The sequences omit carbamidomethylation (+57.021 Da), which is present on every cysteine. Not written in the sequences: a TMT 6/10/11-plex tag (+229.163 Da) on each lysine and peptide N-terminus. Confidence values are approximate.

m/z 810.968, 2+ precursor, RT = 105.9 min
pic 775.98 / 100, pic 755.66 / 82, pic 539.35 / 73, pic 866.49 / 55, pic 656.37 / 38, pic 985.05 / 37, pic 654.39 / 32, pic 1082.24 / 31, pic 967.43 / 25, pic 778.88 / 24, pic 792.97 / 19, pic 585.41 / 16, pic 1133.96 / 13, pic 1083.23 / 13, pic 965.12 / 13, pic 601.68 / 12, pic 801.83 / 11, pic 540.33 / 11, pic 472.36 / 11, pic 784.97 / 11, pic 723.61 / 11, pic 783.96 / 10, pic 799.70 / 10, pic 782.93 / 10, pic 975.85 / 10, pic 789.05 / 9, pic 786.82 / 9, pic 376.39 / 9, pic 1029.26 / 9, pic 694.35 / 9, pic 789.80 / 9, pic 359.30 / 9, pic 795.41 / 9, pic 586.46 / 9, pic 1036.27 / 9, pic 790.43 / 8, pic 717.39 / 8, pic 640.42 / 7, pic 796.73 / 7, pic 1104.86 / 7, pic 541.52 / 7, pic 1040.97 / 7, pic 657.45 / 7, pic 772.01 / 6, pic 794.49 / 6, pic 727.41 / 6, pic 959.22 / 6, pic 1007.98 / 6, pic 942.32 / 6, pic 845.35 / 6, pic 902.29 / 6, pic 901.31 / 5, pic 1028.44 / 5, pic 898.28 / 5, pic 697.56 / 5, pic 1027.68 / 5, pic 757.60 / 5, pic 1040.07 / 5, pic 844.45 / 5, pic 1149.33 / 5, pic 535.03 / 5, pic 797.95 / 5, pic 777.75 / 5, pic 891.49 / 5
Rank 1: ELLAVPDN(+0.98)YK (confidence 99%)
Modifications: deamidation on N8
Chemical formula: C69[13C]8H123N13[15N]2O22
Calculated mass: 1619.9176 Da
Share of listed intensity explained: 40%
Bond coverage: 8 of 9
Protein's organism: Homo sapiens
Neutral mass: 1619.921 Da
Residues the ladder does not order: P6-D7
Fragment annotation: [(376.39, "y1"), (539.35, "y2"), (654.39, "y3"), (866.49, "y5"), (359.30, "b1"), (472.36, "b2"), (585.41, "b3"), (656.37, "b4"), (755.66, "b5"), (967.43, "b7"), (801.83, "parent-H2O++"), (540.33, "y2 isotope"), (657.45, "b4 isotope")]

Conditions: Sample: Homo sapiens. Conditions of this sample: run type: fraction series; material: hiPSC-derived pancreatic endocrine cells and adult pancreatic islets (mixed in TMT pool); extract: basic pH reversed-phase peptide fraction. Digestion was done with trypsin. Mass spectrometer: Orbitrap Fusion. Fragmentation method: CID. Fragments were measured at unit resolution, so match them within 0.5 m/z.